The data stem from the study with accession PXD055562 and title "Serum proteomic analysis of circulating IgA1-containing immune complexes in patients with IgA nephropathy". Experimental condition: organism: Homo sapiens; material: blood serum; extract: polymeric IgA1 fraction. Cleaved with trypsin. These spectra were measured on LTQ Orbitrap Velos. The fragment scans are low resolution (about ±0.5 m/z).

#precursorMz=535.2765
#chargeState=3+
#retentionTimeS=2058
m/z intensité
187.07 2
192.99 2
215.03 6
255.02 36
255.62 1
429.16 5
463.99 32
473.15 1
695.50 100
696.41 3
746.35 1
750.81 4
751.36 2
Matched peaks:
695.50: y12++
215.03: b2+ +IT
463.99: y12+++ or b9++
Best match: ITPQSGDDLFVHFK 60%
Neutral mass: 1602.808 Da